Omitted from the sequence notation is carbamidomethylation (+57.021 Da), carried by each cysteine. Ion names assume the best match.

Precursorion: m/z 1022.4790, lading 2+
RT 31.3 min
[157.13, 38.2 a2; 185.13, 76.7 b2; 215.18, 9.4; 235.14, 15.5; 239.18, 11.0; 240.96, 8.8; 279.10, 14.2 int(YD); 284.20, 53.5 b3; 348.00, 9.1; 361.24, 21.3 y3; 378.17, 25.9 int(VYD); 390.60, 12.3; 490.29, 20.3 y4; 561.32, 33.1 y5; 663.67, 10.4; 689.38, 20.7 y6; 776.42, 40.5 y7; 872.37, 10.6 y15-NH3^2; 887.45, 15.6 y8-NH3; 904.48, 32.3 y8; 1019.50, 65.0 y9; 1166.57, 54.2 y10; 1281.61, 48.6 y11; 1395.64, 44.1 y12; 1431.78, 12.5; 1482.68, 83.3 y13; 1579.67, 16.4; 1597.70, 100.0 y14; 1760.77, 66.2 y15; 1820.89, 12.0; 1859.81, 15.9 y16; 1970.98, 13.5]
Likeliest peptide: AIVYDSNDFDQSQAETLK
Match confidence: secure
Calculated monoisotopic mass: 2042.9433 Da; Share of listed intensity explained: 87%; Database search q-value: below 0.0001; Species: Ferrimicrobium acidiphilum; Order not shown by the fragments: A1-I2, T16-K18

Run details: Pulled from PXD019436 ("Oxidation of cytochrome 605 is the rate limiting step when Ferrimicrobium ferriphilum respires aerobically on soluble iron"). Derived from Ferrimicrobium acidiphilum DSM 19497. Sample conditions: strain: DSM 19497; material: cells. Digested with trypsin. For these measurements the instrument was Orbitrap Fusion and fragmentation was done by HCD.